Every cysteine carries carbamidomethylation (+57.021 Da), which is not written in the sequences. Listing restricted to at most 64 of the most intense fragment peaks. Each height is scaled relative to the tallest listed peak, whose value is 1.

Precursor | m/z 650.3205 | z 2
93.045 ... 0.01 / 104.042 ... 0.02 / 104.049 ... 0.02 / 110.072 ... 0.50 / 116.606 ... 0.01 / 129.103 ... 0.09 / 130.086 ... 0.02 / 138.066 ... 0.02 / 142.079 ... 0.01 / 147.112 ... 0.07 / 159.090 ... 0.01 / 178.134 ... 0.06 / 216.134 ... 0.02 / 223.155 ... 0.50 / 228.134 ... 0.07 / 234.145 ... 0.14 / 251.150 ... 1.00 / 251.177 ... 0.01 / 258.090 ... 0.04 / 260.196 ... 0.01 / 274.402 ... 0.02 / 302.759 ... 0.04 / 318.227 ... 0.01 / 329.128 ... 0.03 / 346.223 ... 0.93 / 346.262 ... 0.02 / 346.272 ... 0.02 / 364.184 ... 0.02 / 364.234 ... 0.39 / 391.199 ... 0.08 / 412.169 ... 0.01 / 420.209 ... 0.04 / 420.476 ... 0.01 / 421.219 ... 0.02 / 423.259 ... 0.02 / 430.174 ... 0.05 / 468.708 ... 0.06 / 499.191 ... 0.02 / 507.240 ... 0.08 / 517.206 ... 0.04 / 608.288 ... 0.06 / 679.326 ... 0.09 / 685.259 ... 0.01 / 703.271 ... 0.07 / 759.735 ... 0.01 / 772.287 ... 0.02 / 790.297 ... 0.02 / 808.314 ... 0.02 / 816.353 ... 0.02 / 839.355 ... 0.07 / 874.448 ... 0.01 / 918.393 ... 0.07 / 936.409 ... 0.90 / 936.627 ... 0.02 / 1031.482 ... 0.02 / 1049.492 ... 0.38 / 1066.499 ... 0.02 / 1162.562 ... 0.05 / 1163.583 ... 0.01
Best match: HLIPCATSGESK
Assignment confidence: 99%
Modified residues: only the fixed ones; Formula: C54H90N16O19S; Monoisotopic mass: 1298.6289 Da; Error: -1.9 ppm; Explained intensity: 87%; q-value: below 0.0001; Neutral mass: 1298.626 Da
Fragment annotation:
93.045 ... 0.01 (?) / 104.042 ... 0.02 (?) / 104.049 ... 0.02 (?) / 110.072 ... 0.50 (immonium H) / 116.606 ... 0.01 (?) / 129.103 ... 0.09 (y(1)-H2O) / 130.086 ... 0.02 (y(1)-NH3) / 138.066 ... 0.02 (?) / 142.079 ... 0.01 (?) / 147.112 ... 0.07 (y(1)) / 159.090 ... 0.01 (?) / 178.134 ... 0.06 (?) / 216.134 ... 0.02 (y(2)-H2O) / 223.155 ... 0.50 (a(2)) / 228.134 ... 0.07 (?) / 234.145 ... 0.14 (y(2)) / 251.150 ... 1.00 (b(2)) / 251.177 ... 0.01 (?) / 258.090 ... 0.04 (PC internal) / 260.196 ... 0.01 (?) / 274.402 ... 0.02 (?) / 302.759 ... 0.04 (?) / 318.227 ... 0.01 (?) / 329.128 ... 0.03 (PCA internal) / 346.223 ... 0.93 (b(3)-H2O) / 346.262 ... 0.02 (?) / 346.272 ... 0.02 (?) / 364.184 ... 0.02 (?) / 364.234 ... 0.39 (b(3)) / 391.199 ... 0.08 (?) / 412.169 ... 0.01 (?) / 420.209 ... 0.04 (y(4)) / 420.476 ... 0.01 (?) / 421.219 ... 0.02 (?) / 423.259 ... 0.02 (?) / 430.174 ... 0.05 (PCAT internal) / 468.708 ... 0.06 (y(9)++) / 499.191 ... 0.02 (?) / 507.240 ... 0.08 (y(5)) / 517.206 ... 0.04 (PCATS internal) / 608.288 ... 0.06 (y(6)) / 679.326 ... 0.09 (y(7)) / 685.259 ... 0.01 (?) / 703.271 ... 0.07 (?) / 759.735 ... 0.01 (?) / 772.287 ... 0.02 (?) / 790.297 ... 0.02 (?) / 808.314 ... 0.02 (?) / 816.353 ... 0.02 (?) / 839.355 ... 0.07 (y(8)) / 874.448 ... 0.01 (?) / 918.393 ... 0.07 (y(9)-H2O) / 936.409 ... 0.90 (y(9)) / 936.627 ... 0.02 (?) / 1031.482 ... 0.02 (y(10)-H2O) / 1049.492 ... 0.38 (y(10)) / 1066.499 ... 0.02 (b(10)) / 1162.562 ... 0.05 (?) / 1163.583 ... 0.01 (?)

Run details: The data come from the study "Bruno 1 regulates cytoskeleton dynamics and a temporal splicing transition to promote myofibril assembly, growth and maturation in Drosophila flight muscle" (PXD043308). Organism: Drosophila melanogaster. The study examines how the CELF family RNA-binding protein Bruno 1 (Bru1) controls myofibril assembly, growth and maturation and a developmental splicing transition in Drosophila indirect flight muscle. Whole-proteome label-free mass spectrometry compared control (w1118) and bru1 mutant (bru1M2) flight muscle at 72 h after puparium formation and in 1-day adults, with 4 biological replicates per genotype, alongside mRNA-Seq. The sample: material: flight muscle. Digest: trypsin. The fragmentation method was HCD, and the measurements were made on Q Exactive HF.